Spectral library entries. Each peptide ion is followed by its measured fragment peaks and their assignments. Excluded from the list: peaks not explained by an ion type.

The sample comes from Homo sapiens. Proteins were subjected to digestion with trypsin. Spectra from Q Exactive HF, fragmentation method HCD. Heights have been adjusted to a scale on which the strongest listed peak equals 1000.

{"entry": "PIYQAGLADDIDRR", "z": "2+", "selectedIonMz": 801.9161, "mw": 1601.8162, "mz": [136.076, 158.093, 175.120, 183.150, 211.145, 242.151, 292.131, 313.210, 314.195, 331.221, 363.166, 374.207, 502.269, 541.323, 551.284, 559.336, 573.306, 656.353, 657.341, 674.358, 696.851, 743.413, 753.392, 792.909, 793.407, 929.477, 1013.515, 1030.522, 1044.492, 1084.550, 1272.618, 1375.666, 1428.712], "intensity": [419, 198, 1000, 925, 602, 45, 210, 196, 140, 815, 127, 241, 296, 255, 65, 222, 163, 269, 189, 349, 345, 47, 64, 159, 200, 131, 194, 67, 62, 195, 52, 78, 59], "ion": ["imm(Y)", "y1-NH3", "y1", "a2", "b2", "int AGL", "int YQ", "y2-H2O", "y2-NH3", "y2", "int YQA", "b3", "b4", "y4-H2O", "y10++", "y4", "b5", "y5-H2O", "y5-NH3", "y5", "y12++", "b7", "y13++", "parent-H2O++", "parent-NH3++", "b9", "y9-NH3", "y9", "b10", "y10-NH3", "b12", "y12-NH3", "b13"]}
Confidence in the match: high

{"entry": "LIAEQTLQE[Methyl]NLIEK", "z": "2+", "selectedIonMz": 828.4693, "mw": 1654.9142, "mz": [129.103, 130.087, 147.113, 173.093, 185.129, 197.129, 199.181, 200.140, 201.088, 212.104, 215.141, 227.176, 228.135, 230.115, 240.099, 242.151, 243.134, 258.110, 258.146, 276.156, 298.213, 314.172, 325.188, 329.146, 341.219, 343.199, 353.184, 371.194, 386.168, 389.241, 399.261, 427.257, 430.196, 442.231, 499.254, 502.324, 606.340, 616.370, 638.353, 759.429, 869.473, 870.461, 887.487, 1000.570, 1101.620, 1212.646, 1229.688, 1358.731, 1429.763], "intensity": [171, 115, 214, 126, 73, 104, 1000, 50, 249, 192, 69, 648, 193, 62, 95, 66, 103, 130, 244, 191, 232, 84, 125, 190, 56, 72, 61, 122, 73, 205, 53, 67, 80, 82, 93, 130, 90, 234, 65, 345, 50, 239, 348, 294, 384, 131, 127, 87, 181], "ion": ["y1-H2O", "y1-NH3", "y1", "int AE-CO", "int IA", "int TL-H2O", "a2", "int NL-CO", "int AE", "int QT-H2O", "int TL", "b2", "int NL", "int QT", "int EQ-H2O", "int LQ", "int IE", "int EQ", "y2-H2O", "y2", "b3", "int IAE", "int QTL-H2O", "int AEQ", "int NLI", "int QTL", "int E[Methyl]NL-H2O", "int E[Methyl]NL", "int QE[Methyl]N", "y3", "a4", "b4", "int AEQT", "int IAEQ", "int LQE[Methyl]N", "y4", "y10-H2O++", "y5", "b6-H2O", "y6", "y7-H2O", "y7-NH3", "y7", "y8", "y9", "y10-NH3", "y10", "y11", "y12"]}
Confidence in the match: fairly high